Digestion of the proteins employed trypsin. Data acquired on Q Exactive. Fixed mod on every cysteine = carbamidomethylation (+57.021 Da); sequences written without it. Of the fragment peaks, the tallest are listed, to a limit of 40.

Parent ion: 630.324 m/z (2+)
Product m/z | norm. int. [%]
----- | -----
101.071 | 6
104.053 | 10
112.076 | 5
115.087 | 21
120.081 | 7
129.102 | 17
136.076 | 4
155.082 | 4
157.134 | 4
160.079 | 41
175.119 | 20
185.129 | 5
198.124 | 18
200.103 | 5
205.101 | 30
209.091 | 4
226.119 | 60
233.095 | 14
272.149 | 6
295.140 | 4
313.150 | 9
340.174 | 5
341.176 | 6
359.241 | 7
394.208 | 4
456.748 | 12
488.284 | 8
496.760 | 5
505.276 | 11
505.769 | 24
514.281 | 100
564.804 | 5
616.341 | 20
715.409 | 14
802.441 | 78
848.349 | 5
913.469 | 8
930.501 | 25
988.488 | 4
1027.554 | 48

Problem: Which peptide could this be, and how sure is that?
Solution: MTPQSVQEALR, probability 0.99

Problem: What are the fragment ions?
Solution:
* 101.071 = imm(Q)
* 104.053 = imm(M)
* 157.134 = int. AL-CO
* 175.119 = y1
* 185.129 = int. AL
* 198.124 = int. PQ-CO
* 205.101 = a2
* 226.119 = int. PQ
* 233.095 = b2
* 295.140 = int. PQS-H2O
* 313.150 = int. PQS
* 359.241 = y3
* 456.748 = y8-H2O++
* 488.284 = y4
* 505.276 = y9-H2O++
* 505.769 = y9-NH3++
* 514.281 = y9++
* 564.804 = y10++
* 616.341 = y5
* 715.409 = y6
* 802.441 = y7
* 913.469 = y8-NH3
* 930.501 = y8
* 1027.554 = y9

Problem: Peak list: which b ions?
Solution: b2.

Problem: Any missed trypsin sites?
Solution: No site was missed.